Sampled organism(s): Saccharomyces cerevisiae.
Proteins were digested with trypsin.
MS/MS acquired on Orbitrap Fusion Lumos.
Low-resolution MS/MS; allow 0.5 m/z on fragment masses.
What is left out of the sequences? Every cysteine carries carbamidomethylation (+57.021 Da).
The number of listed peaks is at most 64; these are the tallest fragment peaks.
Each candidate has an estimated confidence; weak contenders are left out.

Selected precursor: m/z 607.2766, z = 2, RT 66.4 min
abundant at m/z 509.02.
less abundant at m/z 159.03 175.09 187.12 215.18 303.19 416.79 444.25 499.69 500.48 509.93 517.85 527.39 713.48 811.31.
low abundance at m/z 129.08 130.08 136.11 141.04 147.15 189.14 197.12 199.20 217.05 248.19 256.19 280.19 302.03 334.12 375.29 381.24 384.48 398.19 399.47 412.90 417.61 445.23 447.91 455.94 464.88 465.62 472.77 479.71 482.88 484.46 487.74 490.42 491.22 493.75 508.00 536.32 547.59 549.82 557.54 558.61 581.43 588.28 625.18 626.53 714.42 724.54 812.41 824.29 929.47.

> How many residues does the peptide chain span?
Its length is 11 residues.

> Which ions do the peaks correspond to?
y1 +K at 147.15, y2 +T at 248.19, y4 +PV at 444.25, y5 +T[Phospho] at 625.18, y7 +SV at 811.31, y10^2 +ASE at 549.82, b2 +DA at 187.12, y1-18 at 129.08, y5-98 at 527.39, y6-98 at 626.53, y7-98 at 713.48, y9-98 at 929.47, b3-18 at 256.19, a2 at 159.03, a4 at 375.29, y4+i at 445.23, y7-98+i at 714.42, y7+i at 812.41

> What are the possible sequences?
DASESVT[Phospho]PVTK
Estimated probability: 99%

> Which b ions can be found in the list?
b2.

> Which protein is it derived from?
Phosphatidate cytidylyltransferase (CDS1, P38221), residues 38 to 48.

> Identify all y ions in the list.
y1, y2, y4, y5, y7 and y10.

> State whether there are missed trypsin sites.
No missed sites.